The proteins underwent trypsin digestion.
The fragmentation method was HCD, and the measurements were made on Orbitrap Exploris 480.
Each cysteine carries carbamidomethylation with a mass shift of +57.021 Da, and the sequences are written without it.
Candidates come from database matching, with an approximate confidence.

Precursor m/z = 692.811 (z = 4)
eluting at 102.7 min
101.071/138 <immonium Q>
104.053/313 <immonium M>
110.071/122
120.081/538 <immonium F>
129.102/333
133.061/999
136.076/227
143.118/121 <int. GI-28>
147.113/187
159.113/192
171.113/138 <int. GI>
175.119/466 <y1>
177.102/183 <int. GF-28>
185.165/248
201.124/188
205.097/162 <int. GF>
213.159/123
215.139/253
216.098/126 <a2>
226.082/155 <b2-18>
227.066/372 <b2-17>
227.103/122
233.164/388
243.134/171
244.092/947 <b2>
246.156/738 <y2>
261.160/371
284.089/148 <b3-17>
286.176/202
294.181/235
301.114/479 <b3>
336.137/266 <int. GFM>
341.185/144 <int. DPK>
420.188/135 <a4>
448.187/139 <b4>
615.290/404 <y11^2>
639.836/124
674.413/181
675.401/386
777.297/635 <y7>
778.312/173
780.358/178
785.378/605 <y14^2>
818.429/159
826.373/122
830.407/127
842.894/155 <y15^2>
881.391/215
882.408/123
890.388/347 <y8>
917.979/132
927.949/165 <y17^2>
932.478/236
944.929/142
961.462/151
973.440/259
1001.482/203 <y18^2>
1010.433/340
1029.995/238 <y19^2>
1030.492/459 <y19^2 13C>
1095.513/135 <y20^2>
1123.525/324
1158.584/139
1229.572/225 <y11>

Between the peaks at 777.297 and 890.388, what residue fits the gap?
The separation is 113.091, consistent with leucine or isoleucine (L/I) at residue mass 113.084.

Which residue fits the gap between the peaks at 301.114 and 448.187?
For a gap of 147.073, the match is phenylalanine (F), with residue mass 147.068.

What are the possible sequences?
DQGFMMGFGIDPKDPNKIGDEDDAR
Estimated confidence: confident
Other possibilities: none found

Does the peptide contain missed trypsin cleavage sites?
Number missed: 2, directly after K13 and K17.

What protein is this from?
Solute-binding component of ABC transporter (RL0489, Q1MM20, Rhizobium johnstonii), residues 173 to 197; it is shared, with other genes numbering 6.

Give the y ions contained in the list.
y1, y2, y7, y8, y11, y14, y15, y17, y18, y19 and y20.